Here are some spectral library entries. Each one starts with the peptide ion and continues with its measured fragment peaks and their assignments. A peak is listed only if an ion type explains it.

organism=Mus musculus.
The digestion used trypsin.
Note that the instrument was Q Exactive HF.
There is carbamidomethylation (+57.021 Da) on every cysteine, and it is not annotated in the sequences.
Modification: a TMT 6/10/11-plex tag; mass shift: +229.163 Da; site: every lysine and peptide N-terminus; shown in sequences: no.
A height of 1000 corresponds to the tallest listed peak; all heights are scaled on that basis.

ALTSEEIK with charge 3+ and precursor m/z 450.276
> 102.056 361 "Imm-E"
> 171.077 30 "internal TS-H2O"
> 189.087 33 "internal TS"
> 197.129 100 "internal LT-H2O"
> 199.072 53 "internal SE-H2O"
> 215.139 32 "internal LT"
> 217.082 43 "internal SE"
> 230.170 332 "cleaved tag"
> 231.098 11 "internal EE-CO"
> 241.082 49 "internal EE-H2O"
> 259.093 17 "internal EE"
> 273.213 117 "a1"
> 301.208 428 "b1"
> 359.250 27 "y1-NH3"
> 376.276 1000 "y1"
> 386.297 92 "a2"
> 414.292 338 "b2"
> 471.350 22 "y2-H2O"
> 487.345 57 "a3"
> 489.360 332 "y2"
> 497.329 148 "b3-H2O"
> 515.340 243 "b3"
> 574.377 64 "a4"
> 584.362 202 "b4-H2O"
> 600.393 60 "y3-H2O"
> 602.372 186 "b4"
> 618.404 111 "y3"
> 703.420 119 "a5"
> 713.404 43 "b5-H2O"
> 729.437 16 "y4-H2O"
> 731.415 179 "b5"
> 747.446 13 "y4"
> 832.463 40 "a6"
> 860.458 53 "b6"
P(correct): 0.99

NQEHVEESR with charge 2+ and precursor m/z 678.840
> 102.056 48 "Imm-E"
> 110.072 763 "Imm-H"
> 112.088 212 "Imm-R-NH3"
> 158.093 141 "y1-NH3"
> 175.119 1000 "y1"
> 230.170 431 "cleaved tag"
> 237.136 43 "internal HV"
> 245.125 43 "y2-NH3"
> 249.098 46 "internal EH-H2O"
> 262.151 324 "y2"
> 267.109 216 "internal EH"
> 344.214 152 "b1"
> 366.180 47 "internal EHV"
> 369.690 364 "b4 2+"
> 391.194 138 "y3"
> 472.273 138 "b2"
> 495.222 48 "internal EHVE"
> 573.319 54 "a3"
> 601.315 376 "b3"
> 619.308 80 "y5"
> 710.381 58 "a4"
> 738.375 285 "b4"
> 756.366 136 "y6"
> 966.492 49 "b6"
P(correct): 0.99

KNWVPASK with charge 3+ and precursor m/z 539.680
> 159.092 67 "Imm-W"
> 230.170 1000 "cleaved tag"
> 294.218 50 "b1 2+"
> 351.239 274 "b2 2+"
> 376.276 250 "y1"
> 444.278 269 "b3 2+"
> 463.308 196 "y2"
> 493.814 64 "b4 2+"
> 534.346 150 "y3"
> 587.427 38 "b1"
> 631.398 548 "y4"
> 730.467 43 "y5"
> 859.558 71 "a3"
> 887.556 52 "b3"
> 986.622 26 "b4"
P(correct): 0.90

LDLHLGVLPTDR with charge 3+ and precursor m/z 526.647
> 110.072 1000 "Imm-H"
> 112.087 28 "Imm-R-NH3"
> 158.093 42 "y1-NH3"
> 171.113 36 "internal LG"
> 175.119 267 "y1"
> 183.150 13 "internal LP-CO"
> 199.108 33 "internal PT"
> 211.145 12 "internal LP"
> 223.156 40 "internal LH-CO"
> 230.171 61 "cleaved tag"
> 251.150 59 "internal LH"
> 270.182 26 "internal LGV"
> 273.120 32 "y2-NH3"
> 290.146 24 "y2"
> 296.125 17 "internal PTD-H2O"
> 314.135 40 "internal PTD"
> 315.260 30 "a1"
> 343.255 43 "b1"
> 354.716 174 "b4 2+"
> 364.236 14 "internal LHL"
> 374.167 23 "y3-NH3"
> 391.194 20 "y3"
> 411.259 27 "b5 2+"
> 439.769 86 "b6 2+"
> 458.282 799 "b2"
> 470.237 16 "y4-H2O"
> 471.220 123 "y4-NH3"
> 488.247 194 "y4"
> 543.371 103 "a3"
> 571.366 573 "b3"
> 584.304 21 "y5-NH3"
> 601.332 75 "y5"
> 680.430 44 "a4"
> 700.399 36 "y6"
> 708.425 89 "b4"
> 757.422 233 "y7"
> 870.506 107 "y8"
P(correct): 0.99

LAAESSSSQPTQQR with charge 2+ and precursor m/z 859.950
> 101.072 66 "Imm-Q"
> 112.087 45 "Imm-R-NH3"
> 158.093 69 "y1-NH3"
> 175.119 393 "y1"
> 230.170 1000 "cleaved tag"
> 286.151 61 "y2-NH3"
> 303.178 51 "y2"
> 309.156 68 "internal QPT-H2O"
> 315.259 301 "a1"
> 327.166 54 "internal QPT"
> 343.254 380 "b1"
> 386.297 74 "a2"
> 414.292 322 "b2"
> 455.225 56 "internal QPTQ"
> 485.329 181 "b3"
> 586.376 58 "a4"
> 612.311 162 "y5-NH3"
> 614.372 217 "b4"
> 629.338 175 "y5"
> 701.405 118 "b5"
> 770.427 45 "b6-H2O"
> 788.437 91 "b6"
> 844.429 47 "y7"
> 857.459 45 "b7-H2O"
> 875.469 84 "b7"
> 931.461 61 "y8"
> 944.490 70 "b8-H2O"
> 962.501 75 "b8"
> 1018.492 64 "y9"
> 1062.570 46 "a9"
> 1072.550 59 "b9-H2O"
> 1090.559 112 "b9"
> 1105.525 175 "y10"
> 1234.568 86 "y11"
> 1305.603 118 "y12"
> 1376.642 219 "y13"
P(correct): 0.99

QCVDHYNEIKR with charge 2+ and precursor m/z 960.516
> 110.072 110 "Imm-H"
> 112.088 182 "Imm-R-NH3"
> 136.076 125 "Imm-Y"
> 158.093 185 "y1-NH3"
> 175.119 877 "y1"
> 230.170 1000 "cleaved tag"
> 330.234 225 "a1"
> 358.229 306 "b1"
> 490.266 181 "a2"
> 518.260 260 "b2"
> 589.333 97 "a3"
> 594.839 131 "y7 2+"
> 617.328 88 "b3"
> 645.460 121 "y3"
> 732.356 692 "b4"
> 869.413 120 "b5"
> 871.521 86 "y5-NH3"
> 952.005 101 "precursor-NH3 2+"
> 1051.614 119 "y6"
> 1171.641 90 "y7-NH3"
> 1188.671 558 "y7"
P(correct): 0.99